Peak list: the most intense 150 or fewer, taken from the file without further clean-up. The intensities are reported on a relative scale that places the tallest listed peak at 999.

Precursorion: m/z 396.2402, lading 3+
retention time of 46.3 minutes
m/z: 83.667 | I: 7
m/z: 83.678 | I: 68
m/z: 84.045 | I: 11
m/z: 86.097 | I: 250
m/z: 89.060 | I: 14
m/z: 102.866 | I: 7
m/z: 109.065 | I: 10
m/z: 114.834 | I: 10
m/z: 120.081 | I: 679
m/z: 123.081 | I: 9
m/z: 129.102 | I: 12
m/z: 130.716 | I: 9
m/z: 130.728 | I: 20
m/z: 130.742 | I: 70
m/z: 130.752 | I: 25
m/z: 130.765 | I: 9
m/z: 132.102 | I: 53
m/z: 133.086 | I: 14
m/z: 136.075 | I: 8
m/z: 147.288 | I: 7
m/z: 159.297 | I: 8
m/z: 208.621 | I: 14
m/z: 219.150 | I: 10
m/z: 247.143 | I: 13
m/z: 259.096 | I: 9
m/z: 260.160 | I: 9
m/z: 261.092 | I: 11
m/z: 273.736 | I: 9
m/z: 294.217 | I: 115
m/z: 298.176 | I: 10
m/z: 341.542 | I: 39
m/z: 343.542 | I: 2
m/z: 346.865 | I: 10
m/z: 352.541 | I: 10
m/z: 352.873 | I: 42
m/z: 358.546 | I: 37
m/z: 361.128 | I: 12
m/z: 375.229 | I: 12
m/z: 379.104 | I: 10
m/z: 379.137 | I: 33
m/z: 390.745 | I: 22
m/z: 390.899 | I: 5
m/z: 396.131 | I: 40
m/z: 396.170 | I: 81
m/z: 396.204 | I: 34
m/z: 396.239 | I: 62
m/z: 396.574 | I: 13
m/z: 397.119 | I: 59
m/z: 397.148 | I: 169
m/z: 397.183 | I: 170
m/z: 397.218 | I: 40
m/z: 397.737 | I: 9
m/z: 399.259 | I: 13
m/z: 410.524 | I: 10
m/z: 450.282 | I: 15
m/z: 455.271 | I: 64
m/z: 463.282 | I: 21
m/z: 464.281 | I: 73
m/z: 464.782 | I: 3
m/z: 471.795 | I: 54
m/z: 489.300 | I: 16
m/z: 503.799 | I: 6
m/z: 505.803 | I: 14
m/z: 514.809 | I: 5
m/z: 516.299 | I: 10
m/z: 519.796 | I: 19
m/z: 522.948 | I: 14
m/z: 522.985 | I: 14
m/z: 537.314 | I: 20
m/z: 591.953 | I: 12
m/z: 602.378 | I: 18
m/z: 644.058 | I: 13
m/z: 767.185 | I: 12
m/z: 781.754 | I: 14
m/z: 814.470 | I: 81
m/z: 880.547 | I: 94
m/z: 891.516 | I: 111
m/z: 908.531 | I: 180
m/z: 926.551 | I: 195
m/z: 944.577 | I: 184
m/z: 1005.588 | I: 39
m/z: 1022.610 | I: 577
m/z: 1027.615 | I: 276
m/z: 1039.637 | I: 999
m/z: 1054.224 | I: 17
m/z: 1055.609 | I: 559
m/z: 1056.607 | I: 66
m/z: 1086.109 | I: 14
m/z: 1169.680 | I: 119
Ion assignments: 1039.637 -> y8 | 120.081 -> immonium F | 1022.610 -> y8-NH3 | 1055.609 -> b8 | 1027.615 -> a8 | 86.097 -> immonium L/I | 814.470 -> b6 | 464.281 -> b7++ | 1056.607 -> b8 isotope | 455.271 -> b7-H2O++ | 396.239 -> precursor+++ | 471.795 -> y7++ | 132.102 -> y1 | 463.282 -> y7-NH3++ | 519.796 -> b8-NH3++ | 396.574 -> precursor+++ isotope | 84.045 -> immonium E-H2O | 260.160 -> y2 | 464.782 -> b7++ isotope
Best hit: FPKRRELQI - near certain
Modifications: none
Matched intensity: 61%
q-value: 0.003
Source protein: FERM domain-containing protein 8 (FRMD8, Q9BZ67)
Location: 131-139
Organism: Homo sapiens
Precursor neutral mass: 1185.699 Da

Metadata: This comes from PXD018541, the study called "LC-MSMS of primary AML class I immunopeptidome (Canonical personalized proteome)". The origin of the sample is Homo sapiens. Conditions of this sample: material: leukemic blasts; clinical group: acute myeloid leukemia; extract: MHC class I peptides. A protease was not used on the sample before the peptides were measured. Instrument used: Q Exactive HF.